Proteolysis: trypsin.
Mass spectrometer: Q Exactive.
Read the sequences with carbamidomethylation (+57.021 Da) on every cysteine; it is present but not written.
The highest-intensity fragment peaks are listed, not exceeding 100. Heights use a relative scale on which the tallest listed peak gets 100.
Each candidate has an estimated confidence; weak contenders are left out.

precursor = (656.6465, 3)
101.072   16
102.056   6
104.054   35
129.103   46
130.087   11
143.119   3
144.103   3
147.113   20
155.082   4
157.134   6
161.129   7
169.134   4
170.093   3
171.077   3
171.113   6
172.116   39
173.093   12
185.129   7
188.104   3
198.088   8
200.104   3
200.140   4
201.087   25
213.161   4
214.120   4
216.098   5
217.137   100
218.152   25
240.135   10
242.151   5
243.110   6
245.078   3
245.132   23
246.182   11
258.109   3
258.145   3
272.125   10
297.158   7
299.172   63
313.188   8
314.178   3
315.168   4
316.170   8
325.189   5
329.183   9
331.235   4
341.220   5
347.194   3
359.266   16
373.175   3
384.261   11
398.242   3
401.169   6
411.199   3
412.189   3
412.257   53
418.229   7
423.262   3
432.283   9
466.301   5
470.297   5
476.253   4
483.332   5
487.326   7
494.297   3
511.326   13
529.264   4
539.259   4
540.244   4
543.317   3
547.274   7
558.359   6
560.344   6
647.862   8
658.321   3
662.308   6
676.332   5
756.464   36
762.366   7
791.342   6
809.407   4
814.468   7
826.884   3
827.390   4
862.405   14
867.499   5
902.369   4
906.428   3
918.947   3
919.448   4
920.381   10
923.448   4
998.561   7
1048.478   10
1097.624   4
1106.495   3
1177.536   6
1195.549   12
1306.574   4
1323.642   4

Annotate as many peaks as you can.
147.113: y1 +K
218.152: y2 +A
347.194: y3 +E
418.229: y4 +A
547.274: y5 +E
662.308: y6 +D
791.342: y7 +E
920.381: y8 +E
1048.478: y9 +K
1195.549: y10 +F
1323.642: y11 +K
762.366: y13++ +AE
826.884: y14++ +E
862.405: y15++ +A
918.947: y16++ +L
245.132: b2 +ML
316.170: b3 +A
129.103: y1-H2O
130.087: y1-NH3
200.140: y2-H2O
329.183: y3-H2O
529.264: y5-H2O
902.369: y8-H2O
1177.536: y10-H2O
217.137: a2
272.125: int AEA
401.169: int AEAE
476.253: int AEKF
102.056: imm. E
104.054: imm. M
827.390: y14++ isotope
919.448: y16++ isotope

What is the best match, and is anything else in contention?
MLAEAEKFKEEDEAEAK
Probability correct: 99%
Other possibilities: nothing close